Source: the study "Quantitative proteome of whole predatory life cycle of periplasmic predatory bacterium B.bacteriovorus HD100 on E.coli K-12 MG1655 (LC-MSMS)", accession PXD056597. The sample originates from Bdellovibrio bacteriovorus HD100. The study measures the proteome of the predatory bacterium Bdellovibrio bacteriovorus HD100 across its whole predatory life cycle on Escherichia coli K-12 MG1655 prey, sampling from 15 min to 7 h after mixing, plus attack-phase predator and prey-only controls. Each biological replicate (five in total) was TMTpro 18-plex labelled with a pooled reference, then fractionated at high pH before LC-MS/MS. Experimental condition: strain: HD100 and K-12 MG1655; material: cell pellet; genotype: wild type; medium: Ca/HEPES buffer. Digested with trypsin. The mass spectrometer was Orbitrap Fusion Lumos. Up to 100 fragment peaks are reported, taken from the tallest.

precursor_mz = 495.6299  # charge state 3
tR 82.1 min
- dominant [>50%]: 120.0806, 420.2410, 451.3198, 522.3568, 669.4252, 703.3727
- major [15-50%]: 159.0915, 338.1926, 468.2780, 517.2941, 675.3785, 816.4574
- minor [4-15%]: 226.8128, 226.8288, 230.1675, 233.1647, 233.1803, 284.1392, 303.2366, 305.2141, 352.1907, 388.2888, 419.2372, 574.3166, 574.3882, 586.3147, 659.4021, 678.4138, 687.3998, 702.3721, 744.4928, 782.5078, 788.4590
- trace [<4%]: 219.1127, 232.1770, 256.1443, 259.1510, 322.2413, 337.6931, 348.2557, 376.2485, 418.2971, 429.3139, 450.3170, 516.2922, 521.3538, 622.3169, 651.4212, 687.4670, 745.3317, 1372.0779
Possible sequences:
* (tmtpro)-DPWLFAK(tmtpro) (confidence 0.98)
Modified residues: a TMTpro tag on the N-terminus and a TMTpro tag on K7; Theoretical neutral mass: 1483.8684 Da; Precursor error: -0.4 ppm; Share of listed intensity explained: 75%; Bonds covered: 6 of 6; From protein: Uncharacterized protein (Bd2738, Q6MJN4); Location: 178-184; Species: Bdellovibrio bacteriovorus; Neutral mass: 1483.868 Da
Assigned peaks: y1 (451.3198), y2 (522.3568), y3 (669.4252), y4 (782.5078), b1 (420.2410), b2 (517.2941), b3 (703.3727), b4 (816.4574), a3 (675.3785), a4 (788.4590), internal FA (219.1127), internal PW-CO (256.1443), internal PW (284.1392), imm(F) (120.0806), imm(W) (159.0915), whole tag (305.2141)